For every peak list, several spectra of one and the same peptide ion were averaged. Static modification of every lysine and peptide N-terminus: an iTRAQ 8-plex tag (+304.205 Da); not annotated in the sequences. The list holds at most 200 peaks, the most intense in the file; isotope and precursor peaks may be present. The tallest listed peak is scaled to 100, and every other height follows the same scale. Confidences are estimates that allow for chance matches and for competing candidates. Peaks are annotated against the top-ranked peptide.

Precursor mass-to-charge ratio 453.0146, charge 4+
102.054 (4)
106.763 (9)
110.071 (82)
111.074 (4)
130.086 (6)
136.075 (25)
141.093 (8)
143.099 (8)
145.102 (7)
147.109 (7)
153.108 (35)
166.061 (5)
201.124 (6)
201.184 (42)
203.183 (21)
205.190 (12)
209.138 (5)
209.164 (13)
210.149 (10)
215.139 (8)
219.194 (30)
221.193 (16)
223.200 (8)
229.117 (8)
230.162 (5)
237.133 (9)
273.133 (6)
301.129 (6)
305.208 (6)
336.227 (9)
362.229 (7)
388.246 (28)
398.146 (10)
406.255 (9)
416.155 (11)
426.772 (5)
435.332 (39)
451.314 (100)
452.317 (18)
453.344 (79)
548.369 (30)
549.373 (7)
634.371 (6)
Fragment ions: 451.31 (y1), 110.07 (imm(H)), 548.37 (y2), 136.08 (imm(Y)), 452.32 (y1 iso1), 416.16 (int(HYD)), 406.26 (b1), 549.37 (y2 iso1), 634.37 (b3), 305.21 (intact tag), 102.05 (imm(E)), 111.07 (imm(H) iso1)
Best candidate: TVEIVHYDPK
Confidence: very likely, 90%
Chemical formula: C69[13C]14H133N19[15N]2O23; Theoretical neutral mass: 1808.0294 Da; Cleavages seen: 4 of 9; Source protein: Chloroplast stem-loop binding protein of 41 kDa a, chloroplastic (CSP41A, Q9LYA9); Location: 322-331; Species: Arabidopsis thaliana

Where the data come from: Species of origin: Arabidopsis thaliana. Frag. method: HCD.